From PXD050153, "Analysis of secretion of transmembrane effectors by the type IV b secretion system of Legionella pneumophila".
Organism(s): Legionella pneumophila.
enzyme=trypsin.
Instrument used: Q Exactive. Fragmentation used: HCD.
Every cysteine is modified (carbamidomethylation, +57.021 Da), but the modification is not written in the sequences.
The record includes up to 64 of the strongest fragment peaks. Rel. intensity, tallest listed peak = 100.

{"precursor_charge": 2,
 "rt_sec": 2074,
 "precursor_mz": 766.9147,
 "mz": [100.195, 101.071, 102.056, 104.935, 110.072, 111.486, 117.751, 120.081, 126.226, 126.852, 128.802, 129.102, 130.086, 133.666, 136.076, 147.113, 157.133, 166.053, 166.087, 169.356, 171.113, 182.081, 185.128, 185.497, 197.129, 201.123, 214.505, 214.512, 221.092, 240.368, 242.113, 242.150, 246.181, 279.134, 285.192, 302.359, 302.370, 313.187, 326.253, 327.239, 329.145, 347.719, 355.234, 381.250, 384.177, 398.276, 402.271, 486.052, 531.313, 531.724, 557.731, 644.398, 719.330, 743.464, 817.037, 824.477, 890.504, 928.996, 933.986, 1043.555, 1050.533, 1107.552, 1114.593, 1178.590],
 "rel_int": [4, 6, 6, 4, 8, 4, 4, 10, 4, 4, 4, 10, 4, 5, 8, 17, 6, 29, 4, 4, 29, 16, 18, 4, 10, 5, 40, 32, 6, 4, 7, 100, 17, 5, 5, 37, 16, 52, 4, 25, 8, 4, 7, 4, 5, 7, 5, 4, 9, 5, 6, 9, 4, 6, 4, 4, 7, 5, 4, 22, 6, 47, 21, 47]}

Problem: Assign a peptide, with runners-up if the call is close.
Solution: IGAIAGCM[Oxidation]VIEGVVK, 99%

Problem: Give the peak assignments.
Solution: 147.113 (y(1)); 246.181 (y(2)); 402.271 (y(4)); 531.313 (y(5)); 644.398 (y(6)); 743.464 (y(7)); 890.504 (y(8)); 1050.533 (y(9)); 1107.552 (y(10)); 1178.590 (y(11)); 171.113 (b(2)); 242.150 (b(3)); 355.234 (b(4)); 129.102 (y(1)-H2O); 130.086 (y(1)-NH3); 327.239 (y(3)-H2O); 1043.555 (y(10)-CH4SO); 1114.593 (y(11)-CH4SO); 313.187 (internal GAIA); 102.056 (imm(E))

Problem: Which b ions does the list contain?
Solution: b2, b3 and b4.

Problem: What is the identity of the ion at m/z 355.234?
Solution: m/z 355.234 corresponds to b(4), i.e. the first 4 residues (IGAI), charge 1+.

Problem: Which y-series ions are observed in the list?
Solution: y1, y2, y4, y5, y6, y7, y8, y9, y10 and y11.

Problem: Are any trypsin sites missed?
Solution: Zero.